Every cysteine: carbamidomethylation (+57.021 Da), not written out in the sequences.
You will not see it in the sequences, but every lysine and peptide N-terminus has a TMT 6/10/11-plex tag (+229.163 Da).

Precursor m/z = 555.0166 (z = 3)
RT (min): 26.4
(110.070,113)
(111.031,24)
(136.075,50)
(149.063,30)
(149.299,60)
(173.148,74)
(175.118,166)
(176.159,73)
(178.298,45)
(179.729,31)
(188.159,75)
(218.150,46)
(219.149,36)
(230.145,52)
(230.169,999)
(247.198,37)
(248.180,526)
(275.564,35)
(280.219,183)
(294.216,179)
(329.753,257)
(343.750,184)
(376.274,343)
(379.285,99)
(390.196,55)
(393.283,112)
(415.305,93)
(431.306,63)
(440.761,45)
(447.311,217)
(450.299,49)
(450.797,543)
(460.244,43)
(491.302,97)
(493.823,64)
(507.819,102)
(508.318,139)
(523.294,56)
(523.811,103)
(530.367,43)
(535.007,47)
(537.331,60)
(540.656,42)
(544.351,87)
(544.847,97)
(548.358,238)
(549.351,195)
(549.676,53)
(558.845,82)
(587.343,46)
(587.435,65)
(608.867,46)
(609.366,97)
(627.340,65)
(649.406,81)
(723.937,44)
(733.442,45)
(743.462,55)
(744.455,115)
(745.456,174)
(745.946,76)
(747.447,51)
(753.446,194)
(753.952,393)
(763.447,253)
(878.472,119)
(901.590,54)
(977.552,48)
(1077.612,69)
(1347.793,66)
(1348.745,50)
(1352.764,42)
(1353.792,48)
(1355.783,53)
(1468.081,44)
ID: KVVDNTTAK
Posterior probability: 99%
Chemical formula: C65[13C]12H134N15[15N]3O21
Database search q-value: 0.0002
Peak identities: cleaved tag (230.169); b1 2+ (294.216); b2 2+ (343.750); y1 (376.274); b3 2+ (393.283); y2 (447.311); b4 2+ (450.797); b5 2+ (507.819); y3 (548.358); b7 2+ (608.867); y4 (649.406); y5 (763.447); y6 (878.472); y7 (977.552)

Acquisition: Species in the dataset: Homo sapiens and Mus musculus. The sample: method: TMT isobaric labelling, high pH reversed-phase fractionation, nanoLC-MS/MS DDA; fraction: fraction 3. Cleavage enzyme: trypsin. Fragment ions were generated by HCD.